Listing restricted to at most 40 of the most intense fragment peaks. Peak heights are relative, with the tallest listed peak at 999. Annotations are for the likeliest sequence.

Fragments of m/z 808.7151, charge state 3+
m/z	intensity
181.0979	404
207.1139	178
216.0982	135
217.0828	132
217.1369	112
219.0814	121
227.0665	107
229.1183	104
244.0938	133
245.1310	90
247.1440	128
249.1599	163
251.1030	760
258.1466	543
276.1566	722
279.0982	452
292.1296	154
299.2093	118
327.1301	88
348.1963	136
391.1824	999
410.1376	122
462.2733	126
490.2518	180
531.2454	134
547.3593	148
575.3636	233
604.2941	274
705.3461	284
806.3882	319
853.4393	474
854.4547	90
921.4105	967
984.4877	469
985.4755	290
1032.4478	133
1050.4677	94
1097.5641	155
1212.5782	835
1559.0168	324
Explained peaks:
276.1566 y2
391.1824 y3
490.2518 y4
604.2941 y5
705.3461 y6
806.3882 y7
921.4105 y8
299.2093 b3
462.2733 b4
575.3636 b5
853.4393 b7
984.4877 b8
1097.5641 b9
1212.5782 b10
258.1466 y2-H2O
1032.4478 y9-NH3
547.3593 a5
216.0982 TN internal
217.0828 DT internal
217.1369 MI-CO internal
229.1183 ID internal
244.0938 QD internal
245.1310 MI internal
251.1030 YD-CO internal
279.0982 YD internal
292.1296 YQ internal
410.1376 YDM internal
Proposed peptides:
1. KVAYLYDMIDYQDTTNVDEK (0.99)
Calculated mass: 2423.1203 Da
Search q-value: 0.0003
From protein: Thioredoxin domain-containing protein (SMACR_07435, A0A8S8ZLW2)
Location: 110-129
Species: Sordaria macrospora

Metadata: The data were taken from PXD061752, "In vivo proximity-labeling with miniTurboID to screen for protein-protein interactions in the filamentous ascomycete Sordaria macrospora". The sample is from Sordaria macrospora. Protease for the digest: trypsin. These spectra were measured on Q Exactive HF. Processing: isotope clusters collapsed and converted to charge 1; other peaks left as measured.